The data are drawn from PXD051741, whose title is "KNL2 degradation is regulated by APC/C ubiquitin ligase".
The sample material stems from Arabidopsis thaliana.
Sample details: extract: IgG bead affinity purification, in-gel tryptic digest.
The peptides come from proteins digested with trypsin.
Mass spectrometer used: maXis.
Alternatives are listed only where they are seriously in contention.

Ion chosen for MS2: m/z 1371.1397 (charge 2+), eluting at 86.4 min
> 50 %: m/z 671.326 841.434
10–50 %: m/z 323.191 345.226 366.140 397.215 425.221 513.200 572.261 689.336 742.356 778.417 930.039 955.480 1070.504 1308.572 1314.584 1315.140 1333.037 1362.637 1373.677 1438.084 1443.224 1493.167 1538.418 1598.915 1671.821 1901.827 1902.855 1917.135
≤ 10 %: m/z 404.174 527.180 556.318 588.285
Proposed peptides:
- DDVELVAVNDPFITTEYMTYMFK - 90%
Modified residues: none | Formula: C125H185N25O40S2 | Explained intensity: 53% | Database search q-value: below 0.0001
Fragment annotation: y3 (425.221), b5 (572.261), y4 (588.285), b6 (671.326), y5 (689.336), b7 (742.356), b8 (841.434), b9 (955.480), b10 (1070.504), y10 (1314.584), p-17^2 (1362.637)